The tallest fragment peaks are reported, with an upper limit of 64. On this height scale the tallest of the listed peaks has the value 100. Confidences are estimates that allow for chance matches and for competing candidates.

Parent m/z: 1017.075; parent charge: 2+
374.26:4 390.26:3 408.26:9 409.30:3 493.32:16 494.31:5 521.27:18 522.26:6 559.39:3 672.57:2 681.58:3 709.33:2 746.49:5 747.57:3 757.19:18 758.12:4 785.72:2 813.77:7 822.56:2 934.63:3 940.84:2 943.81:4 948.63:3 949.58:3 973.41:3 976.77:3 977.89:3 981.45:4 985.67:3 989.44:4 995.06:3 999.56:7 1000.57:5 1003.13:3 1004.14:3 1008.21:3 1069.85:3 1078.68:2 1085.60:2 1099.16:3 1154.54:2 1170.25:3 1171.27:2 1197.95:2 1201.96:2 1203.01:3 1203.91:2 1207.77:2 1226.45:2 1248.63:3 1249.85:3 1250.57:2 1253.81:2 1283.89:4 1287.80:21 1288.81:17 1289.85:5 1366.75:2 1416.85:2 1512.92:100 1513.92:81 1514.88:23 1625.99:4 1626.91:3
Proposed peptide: FPYIPQPLEYILGEILK (prob. 0.99)
PTMs: none; Share of listed intensity explained: 67%; Bond coverage: 7 of 16; Residues whose order the peaks leave open: F1-Y3, P5-Q6, P7-E9, G13-K17
Assignments:
* 1512.92 = y13
* 1513.92 = y13 isotope
* 1287.80 = y11
* 757.19 = y13^2+
* 521.27 = b4
* 1288.81 = y11 isotope
* 493.32 = a4
* 408.26 = b3
* 522.26 = b4 isotope
* 746.49 = b6
* 1625.99 = y14
* 1626.91 = y14 isotope
* 390.26 = b3-H2O
* 948.63 = y8
* 1008.21 = precursor-H2O^2+
* 409.30 = b3 isotope
* 559.39 = y5
* 1248.63 = b10
* 1085.60 = b9
* 672.57 = y6

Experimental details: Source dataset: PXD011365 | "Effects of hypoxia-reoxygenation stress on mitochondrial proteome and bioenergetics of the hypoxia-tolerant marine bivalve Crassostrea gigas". Species: Magallana gigas. Recorded for this sample: material: gill mitochondria; extract: phosphoprotein-enriched mitochondrial proteins. The proteins had been digested by trypsin. Fragment m/z values are accurate only to about 0.5.